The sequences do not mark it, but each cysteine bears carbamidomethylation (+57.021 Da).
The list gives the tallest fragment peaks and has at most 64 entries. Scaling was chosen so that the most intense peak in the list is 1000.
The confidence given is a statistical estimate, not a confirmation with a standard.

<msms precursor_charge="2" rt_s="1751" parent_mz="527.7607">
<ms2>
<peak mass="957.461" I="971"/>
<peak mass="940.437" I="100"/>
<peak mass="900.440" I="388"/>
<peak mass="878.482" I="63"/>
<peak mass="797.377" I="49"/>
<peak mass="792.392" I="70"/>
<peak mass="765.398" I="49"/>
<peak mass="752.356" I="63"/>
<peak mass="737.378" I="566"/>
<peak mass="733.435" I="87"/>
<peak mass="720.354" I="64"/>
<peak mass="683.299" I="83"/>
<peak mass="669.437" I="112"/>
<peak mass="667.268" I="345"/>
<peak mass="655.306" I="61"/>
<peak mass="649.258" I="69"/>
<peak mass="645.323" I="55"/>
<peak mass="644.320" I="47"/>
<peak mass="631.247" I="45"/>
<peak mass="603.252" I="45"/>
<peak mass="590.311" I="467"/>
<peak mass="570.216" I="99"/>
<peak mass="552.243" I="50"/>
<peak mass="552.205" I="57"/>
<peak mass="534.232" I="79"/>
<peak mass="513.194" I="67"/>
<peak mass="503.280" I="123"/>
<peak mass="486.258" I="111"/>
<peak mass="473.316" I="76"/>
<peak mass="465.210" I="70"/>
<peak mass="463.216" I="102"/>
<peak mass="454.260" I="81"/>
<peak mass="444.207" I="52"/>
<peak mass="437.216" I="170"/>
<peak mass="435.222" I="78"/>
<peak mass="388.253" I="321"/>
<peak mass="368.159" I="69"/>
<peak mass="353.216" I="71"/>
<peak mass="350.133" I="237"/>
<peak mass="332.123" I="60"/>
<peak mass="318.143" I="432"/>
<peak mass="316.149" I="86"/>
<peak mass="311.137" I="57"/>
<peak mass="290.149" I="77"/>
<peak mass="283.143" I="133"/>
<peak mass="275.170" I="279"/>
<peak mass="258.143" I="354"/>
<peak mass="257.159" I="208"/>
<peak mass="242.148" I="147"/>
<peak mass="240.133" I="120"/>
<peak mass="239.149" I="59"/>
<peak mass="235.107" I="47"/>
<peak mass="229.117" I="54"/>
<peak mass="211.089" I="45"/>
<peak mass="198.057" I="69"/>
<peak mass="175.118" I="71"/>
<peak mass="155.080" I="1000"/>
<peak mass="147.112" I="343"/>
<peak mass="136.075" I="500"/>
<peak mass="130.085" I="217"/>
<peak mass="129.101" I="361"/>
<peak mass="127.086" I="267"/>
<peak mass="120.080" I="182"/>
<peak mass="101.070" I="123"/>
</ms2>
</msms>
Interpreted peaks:
101.070 → imm Q
120.080 → imm F
127.086 → a_2+
129.101 → y_1-H2O+
130.085 → y_1-NH3+
136.075 → imm Y
147.112 → y_1+
155.080 → b_2+
229.117 → internal DL
235.107 → internal FS
242.148 → internal LQ
257.159 → y_2-H2O+
258.143 → y_2-NH3+
275.170 → y_2+
283.143 → internal YF-CO
290.149 → a_3+
311.137 → internal YF
316.149 → internal SDL
318.143 → b_3+
332.123 → internal FSD-H2O
350.133 → internal FSD
368.159 → internal GYF
388.253 → y_3+
437.216 → a_4+
444.207 → internal SDLQ
463.216 → internal FSDL
465.210 → b_4+
486.258 → y_4-NH3+
503.280 → y_4+
513.194 → internal YFSD
534.232 → b_5-H2O+
552.243 → b_5+
590.311 → y_5+
649.258 → b_6-H2O+
667.268 → b_6+
720.354 → y_6-NH3+
737.378 → y_6+
900.440 → y_7+
940.437 → y_8-NH3+
957.461 → y_8+
Peptide matches: {"PGYFSDLQK": 0.99}
Modified residues: none | Elemental formula: C49H71N11O15 | Theoretical neutral mass: 1053.5131 Da | Share of listed intensity explained: 85%

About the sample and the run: Species of origin: Flavobacterium johnsoniae UW101. The sample: strain: UW101; material: soluble fraction; extract: SDS-PAGE gel bands, trypsin digest. Enzyme used for proteolysis: trypsin. Instrument used: Orbitrap Fusion Lumos.